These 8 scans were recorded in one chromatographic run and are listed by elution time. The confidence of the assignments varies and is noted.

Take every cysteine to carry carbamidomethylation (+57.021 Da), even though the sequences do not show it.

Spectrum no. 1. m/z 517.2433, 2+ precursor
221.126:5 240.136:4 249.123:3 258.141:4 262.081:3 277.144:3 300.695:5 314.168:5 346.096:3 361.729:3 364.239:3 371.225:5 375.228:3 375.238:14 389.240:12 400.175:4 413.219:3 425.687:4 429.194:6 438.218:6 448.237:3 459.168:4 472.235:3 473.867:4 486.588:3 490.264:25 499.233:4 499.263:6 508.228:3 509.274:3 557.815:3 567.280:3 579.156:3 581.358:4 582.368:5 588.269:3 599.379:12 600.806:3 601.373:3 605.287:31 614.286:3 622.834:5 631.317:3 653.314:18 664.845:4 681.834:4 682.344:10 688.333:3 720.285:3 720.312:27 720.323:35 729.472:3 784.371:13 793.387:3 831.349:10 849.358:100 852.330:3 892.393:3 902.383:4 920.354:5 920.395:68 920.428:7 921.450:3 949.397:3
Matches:
1. LAEDDDSLR - near certain, 99%
Ion assignments:
375.238,y3
490.264,y4
605.287,y5
720.312,y6
849.358,y7
920.395,y8
314.168,b3
429.194,b4
588.269,y5-NH3
831.349,y7-H2O
902.383,y8-H2O

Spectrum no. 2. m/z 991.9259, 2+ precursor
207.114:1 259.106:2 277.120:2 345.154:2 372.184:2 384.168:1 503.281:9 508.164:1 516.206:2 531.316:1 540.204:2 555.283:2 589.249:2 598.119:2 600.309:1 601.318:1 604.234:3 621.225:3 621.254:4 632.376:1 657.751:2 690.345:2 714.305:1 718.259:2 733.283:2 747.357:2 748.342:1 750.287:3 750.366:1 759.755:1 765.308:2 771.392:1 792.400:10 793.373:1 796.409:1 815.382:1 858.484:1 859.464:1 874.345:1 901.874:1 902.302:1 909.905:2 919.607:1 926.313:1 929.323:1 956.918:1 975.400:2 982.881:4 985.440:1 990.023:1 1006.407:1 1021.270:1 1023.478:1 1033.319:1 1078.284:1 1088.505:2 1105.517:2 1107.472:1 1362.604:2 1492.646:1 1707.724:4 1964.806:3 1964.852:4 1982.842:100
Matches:
1. FQSEEQ[Deamidated]QQTEDELQDK - likely, 80%
2. FQSEEQQ[Deamidated]QTEDELQDK - long shot, 15%
Same sequence; the site is what is uncertain.
Ion assignments, taking the likeliest candidate:
503.281,y4
747.357,y6
1105.517,y9
1362.604,y11
1707.724,y14
621.254,b5
750.287,b6
1006.407,b8
1107.472,b9
372.184,y3-H2O
259.106,b2-NH3
345.154,b3-H2O
604.234,b5-NH3
1982.842,precursor

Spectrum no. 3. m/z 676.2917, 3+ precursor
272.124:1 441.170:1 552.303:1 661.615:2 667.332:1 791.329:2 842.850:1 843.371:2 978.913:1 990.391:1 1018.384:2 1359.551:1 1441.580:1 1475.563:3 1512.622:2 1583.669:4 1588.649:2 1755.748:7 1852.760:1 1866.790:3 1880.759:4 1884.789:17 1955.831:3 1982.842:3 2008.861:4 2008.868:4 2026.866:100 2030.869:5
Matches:
1. AAEATAAGAEHVGADDLYEK + a calcium ion in place of two protons (+37.947 Da) (site open) - very likely, 90%
Ion assignments:
552.303,y4
667.332,y5
1441.580,y13
1512.622,y14
1583.669,y15
842.850,y16^2
1755.748,y17
1884.789,y18
1955.831,y19
272.124,b3
1018.384,b11
1475.563,b16
1588.649,b17
1880.759,b19
1866.790,y18-H2O
990.391,a11
1852.760,a19
2026.866,precursor

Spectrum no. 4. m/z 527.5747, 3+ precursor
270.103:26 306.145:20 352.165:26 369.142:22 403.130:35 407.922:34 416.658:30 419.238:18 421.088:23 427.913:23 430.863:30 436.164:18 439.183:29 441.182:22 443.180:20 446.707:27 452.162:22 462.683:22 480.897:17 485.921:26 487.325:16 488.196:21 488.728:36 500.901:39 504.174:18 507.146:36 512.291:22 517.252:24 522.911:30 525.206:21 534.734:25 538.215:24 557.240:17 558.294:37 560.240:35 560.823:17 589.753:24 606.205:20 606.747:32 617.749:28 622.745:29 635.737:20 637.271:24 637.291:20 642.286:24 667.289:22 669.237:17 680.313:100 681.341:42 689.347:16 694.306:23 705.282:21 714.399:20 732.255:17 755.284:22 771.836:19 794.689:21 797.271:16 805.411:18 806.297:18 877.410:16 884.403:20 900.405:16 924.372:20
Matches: not identified

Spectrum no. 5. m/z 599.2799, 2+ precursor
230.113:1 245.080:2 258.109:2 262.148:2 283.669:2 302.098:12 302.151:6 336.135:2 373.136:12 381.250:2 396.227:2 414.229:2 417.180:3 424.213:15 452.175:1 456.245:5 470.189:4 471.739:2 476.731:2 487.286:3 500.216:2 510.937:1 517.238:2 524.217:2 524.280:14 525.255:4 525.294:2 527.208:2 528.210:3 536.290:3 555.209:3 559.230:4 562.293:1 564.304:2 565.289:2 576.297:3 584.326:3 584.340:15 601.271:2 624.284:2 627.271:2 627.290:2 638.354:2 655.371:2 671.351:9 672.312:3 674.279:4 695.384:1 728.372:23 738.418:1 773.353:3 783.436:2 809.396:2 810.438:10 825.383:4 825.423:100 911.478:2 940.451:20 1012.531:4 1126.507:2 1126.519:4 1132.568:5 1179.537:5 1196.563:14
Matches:
1. AGEDPGFVYSR - near certain, 99%
Ion assignments:
262.148,y2
524.280,y4
671.351,y5
728.372,y6
825.423,y7
940.451,y8
1126.519,y10
258.109,b3
373.136,b4
470.189,b5
527.208,b6
674.279,b7
773.353,b8
452.175,b5-H2O
230.113,a3
302.098,int(GED)
302.151,int(PGF)
417.180,int(DPGF)

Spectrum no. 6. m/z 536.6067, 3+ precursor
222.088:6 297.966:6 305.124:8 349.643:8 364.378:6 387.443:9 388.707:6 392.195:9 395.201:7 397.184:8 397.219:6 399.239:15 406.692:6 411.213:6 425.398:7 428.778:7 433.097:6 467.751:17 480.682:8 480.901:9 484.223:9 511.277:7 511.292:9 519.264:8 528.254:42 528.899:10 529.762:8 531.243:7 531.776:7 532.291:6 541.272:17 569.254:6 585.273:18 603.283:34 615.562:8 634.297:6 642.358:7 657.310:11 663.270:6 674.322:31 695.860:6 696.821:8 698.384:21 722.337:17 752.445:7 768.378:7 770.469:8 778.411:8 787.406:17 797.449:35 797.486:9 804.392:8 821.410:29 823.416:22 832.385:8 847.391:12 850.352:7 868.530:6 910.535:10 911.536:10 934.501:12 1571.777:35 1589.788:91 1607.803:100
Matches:
1. LRELEGVLAGEGQGR + an aluminium ion in place of three protons (+23.958 Da) (site open) - toss-up, 40%
Ion assignments:
603.283,y6
674.322,y7
787.406,y8
399.239,b3
722.337,b6
821.410,b7
411.213,b7^2
934.501,b8
467.751,b8^2
531.776,b10^2
528.254,y5-H2O
585.273,y6-H2O
804.392,b7-NH3
1607.803,precursor

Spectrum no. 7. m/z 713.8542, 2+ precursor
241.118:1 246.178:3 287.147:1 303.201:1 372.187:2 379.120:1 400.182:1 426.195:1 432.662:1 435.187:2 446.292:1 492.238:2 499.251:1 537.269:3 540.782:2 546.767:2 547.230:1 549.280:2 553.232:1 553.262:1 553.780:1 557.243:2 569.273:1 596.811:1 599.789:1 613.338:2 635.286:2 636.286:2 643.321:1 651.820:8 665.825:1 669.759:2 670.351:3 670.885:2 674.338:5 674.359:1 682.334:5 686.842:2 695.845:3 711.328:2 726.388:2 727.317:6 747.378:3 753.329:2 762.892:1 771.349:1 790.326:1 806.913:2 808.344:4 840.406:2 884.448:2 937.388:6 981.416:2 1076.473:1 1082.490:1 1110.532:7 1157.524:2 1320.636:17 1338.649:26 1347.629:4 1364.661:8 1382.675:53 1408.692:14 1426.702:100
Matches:
1. VEGTGVLGDEVTVK plus an aluminium ion in place of three protons (+23.958 Da), site not determined - toss-up, 40%
Ion assignments:
246.178,y2
446.292,y4
771.349,y7
884.448,y8
599.789,y12^2
981.416,b10
753.329,y7-H2O
426.195,b5-H2O
1426.702,precursor

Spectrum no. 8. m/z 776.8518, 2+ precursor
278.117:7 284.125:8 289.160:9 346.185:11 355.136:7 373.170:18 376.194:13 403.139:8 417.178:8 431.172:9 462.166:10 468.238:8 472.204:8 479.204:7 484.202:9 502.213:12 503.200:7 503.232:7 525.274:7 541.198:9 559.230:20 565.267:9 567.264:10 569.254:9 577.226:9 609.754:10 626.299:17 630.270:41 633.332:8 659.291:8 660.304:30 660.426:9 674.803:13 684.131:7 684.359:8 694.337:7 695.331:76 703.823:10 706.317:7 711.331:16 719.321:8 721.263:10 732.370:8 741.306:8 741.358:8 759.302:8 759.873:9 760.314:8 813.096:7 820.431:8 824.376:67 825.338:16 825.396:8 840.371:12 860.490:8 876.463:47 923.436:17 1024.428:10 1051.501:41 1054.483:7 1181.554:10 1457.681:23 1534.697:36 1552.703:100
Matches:
1. VSDAEGAVEGAGGMFR - near certain, 99%
Ion assignments:
567.264,y5
695.331,y7
824.376,y8
923.436,y9
1051.501,y11
626.299,y13^2
373.170,b4
502.213,b5
559.230,b6
630.270,b7
674.803,y14-H2O^2
284.125,b3-H2O
484.202,b5-H2O
711.331,b8-H2O
840.371,b9-H2O
1552.703,precursor

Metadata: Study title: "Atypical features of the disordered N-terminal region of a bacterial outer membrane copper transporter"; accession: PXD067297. In terms of species, the sample is from Caulobacter vibrioides NA1000. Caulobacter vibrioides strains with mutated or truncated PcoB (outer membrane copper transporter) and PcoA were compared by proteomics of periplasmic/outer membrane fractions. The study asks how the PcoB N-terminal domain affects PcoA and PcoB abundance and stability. Recorded for this sample: strain: NA1000; medium: PYE. The protease here was trypsin. Analysis was carried out on timsTOF Pro.